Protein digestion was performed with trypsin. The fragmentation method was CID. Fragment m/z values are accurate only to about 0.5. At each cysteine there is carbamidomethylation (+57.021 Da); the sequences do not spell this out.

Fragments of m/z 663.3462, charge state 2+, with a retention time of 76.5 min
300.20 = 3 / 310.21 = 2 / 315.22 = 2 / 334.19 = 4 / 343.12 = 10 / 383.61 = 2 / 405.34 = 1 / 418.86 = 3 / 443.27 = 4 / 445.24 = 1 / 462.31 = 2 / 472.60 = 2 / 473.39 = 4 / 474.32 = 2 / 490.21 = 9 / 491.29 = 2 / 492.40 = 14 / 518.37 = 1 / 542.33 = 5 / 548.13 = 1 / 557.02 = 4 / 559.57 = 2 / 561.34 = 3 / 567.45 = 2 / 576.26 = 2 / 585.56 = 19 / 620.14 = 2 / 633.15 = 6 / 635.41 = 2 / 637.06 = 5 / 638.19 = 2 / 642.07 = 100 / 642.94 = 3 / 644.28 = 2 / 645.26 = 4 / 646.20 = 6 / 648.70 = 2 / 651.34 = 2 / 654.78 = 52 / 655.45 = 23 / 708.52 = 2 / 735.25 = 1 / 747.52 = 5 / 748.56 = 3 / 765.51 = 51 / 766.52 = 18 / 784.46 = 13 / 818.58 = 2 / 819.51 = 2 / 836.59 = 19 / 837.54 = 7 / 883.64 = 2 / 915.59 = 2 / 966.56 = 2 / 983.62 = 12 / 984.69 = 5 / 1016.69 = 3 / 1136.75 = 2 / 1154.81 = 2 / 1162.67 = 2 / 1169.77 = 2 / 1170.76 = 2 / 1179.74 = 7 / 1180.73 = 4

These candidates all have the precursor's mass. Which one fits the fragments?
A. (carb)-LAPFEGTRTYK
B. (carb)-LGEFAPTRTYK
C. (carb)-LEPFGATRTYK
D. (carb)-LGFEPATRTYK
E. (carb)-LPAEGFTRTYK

It is B, (carb)-LGEFAPTRTYK. Series b and y, matched ions: 8 for A, 17 for B, 9 for C, 11 for D and 7 for E.

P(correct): 0.90
Annotated peaks:
654.78: prec-H2O++
765.51: y6
585.56: y10++
836.59: y7
766.52: y6 13C
492.40: y8++
983.62: y8
343.12: b3
490.21: b4
837.54: y7 13C
1179.74: b10
984.69: y8 13C
747.52: y6-H2O
1180.73: b10 13C
557.02: y9++
418.86: y7++
1016.69: b9
561.34: b5
1169.77: y10
915.59: b8
1162.67: b10-NH3
1170.76: y10 13C
491.29: b4 13C